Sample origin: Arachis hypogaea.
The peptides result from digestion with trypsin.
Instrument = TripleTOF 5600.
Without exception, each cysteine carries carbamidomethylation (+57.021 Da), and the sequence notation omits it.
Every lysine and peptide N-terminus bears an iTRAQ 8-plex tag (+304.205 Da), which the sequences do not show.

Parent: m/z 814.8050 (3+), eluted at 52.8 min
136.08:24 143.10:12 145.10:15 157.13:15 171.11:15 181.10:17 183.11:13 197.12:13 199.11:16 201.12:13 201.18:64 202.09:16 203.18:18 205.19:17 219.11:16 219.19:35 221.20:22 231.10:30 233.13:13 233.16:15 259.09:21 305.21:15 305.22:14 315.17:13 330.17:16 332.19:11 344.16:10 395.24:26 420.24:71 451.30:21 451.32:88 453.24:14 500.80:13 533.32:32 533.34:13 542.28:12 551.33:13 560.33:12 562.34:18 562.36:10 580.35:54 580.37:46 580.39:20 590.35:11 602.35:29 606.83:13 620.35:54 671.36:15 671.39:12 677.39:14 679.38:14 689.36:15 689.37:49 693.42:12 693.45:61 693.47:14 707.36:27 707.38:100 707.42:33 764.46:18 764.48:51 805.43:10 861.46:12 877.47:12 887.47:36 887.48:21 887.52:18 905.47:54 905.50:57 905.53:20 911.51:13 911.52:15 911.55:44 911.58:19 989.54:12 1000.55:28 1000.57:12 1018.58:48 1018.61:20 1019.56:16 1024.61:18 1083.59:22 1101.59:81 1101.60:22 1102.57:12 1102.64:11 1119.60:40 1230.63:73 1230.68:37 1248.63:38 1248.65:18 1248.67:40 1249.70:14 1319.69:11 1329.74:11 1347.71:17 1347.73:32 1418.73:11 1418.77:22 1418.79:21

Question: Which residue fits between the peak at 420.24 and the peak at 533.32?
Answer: A difference of 113.08 is observed; it matches leucine or isoleucine (L/I), residue mass 113.08.

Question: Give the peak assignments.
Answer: 451.32 [y1 +K]; 580.37 [y2 +E]; 693.45 [y3 +I]; 764.48 [y4 +A]; 911.55 [y5 +F]; 420.24 [b1 +D]; 533.32 [b2 +L]; 620.35 [b3 +S]; 707.38 [b4 +S]; 905.50 [b6 +PT]; 1018.58 [b7 +L]; 1119.60 [b8 +T]; 1248.67 [b9 +E]; 1347.73 [b10 +V]; 1418.77 [b11 +A]; 602.35 [b3-H2O]; 689.37 [b4-H2O]; 887.48 [b6-H2O]; 1000.55 [b7-H2O]; 1101.60 [b8-H2O]; 1230.63 [b9-H2O]; 1329.74 [b10-H2O]; 171.11 [int. VA]; 181.10 [int. PT-H2O]; 183.11 [int. LS-H2O]; 199.11 [int. PT]; 201.12 [int. LS]; 219.11 [int. FA]; 330.17 [int. TEV]; 332.19 [int. AIF]; 542.28 [int. PTLTE]

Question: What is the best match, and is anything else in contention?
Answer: DLSSPTLTEVAIFAIEK (0.99)